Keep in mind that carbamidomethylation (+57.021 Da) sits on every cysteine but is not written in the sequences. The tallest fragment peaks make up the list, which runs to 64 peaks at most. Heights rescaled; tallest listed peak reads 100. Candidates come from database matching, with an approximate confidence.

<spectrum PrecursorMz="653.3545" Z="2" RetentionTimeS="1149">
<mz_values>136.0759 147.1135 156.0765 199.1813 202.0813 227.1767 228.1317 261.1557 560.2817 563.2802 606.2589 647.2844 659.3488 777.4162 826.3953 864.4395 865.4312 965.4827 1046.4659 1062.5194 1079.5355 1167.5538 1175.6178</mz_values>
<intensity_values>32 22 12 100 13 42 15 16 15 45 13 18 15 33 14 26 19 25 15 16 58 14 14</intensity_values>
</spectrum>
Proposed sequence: IINTSTISSQNK 0.99
Molecular formula: C54H96N16O21 | Calculated monoisotopic mass: 1304.6936 Da | Error: +0.7 ppm | Backbone bonds with an ion: 7 of 11 | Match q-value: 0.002 | Measured neutral mass: 1304.694 Da
Fragment ions: a2 at 199.1813; y10 at 1079.5355; y5 at 563.2802; b2 at 227.1767; y7 at 777.4162; y8 at 864.4395; y9 at 965.4827; y1 at 147.1135; y2 at 261.1557; y10-17 at 1062.5194; y6-17 at 659.3488

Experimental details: Experimental condition: organism: Plasmodium falciparum; strain: NF54; extract: streptavidin pull-down of biotinylated proteins; method: nanoLC-MS/MS Orbitrap Exploris 480 DDA positive mode. Cleavage enzyme: trypsin. Frag. method: HCD.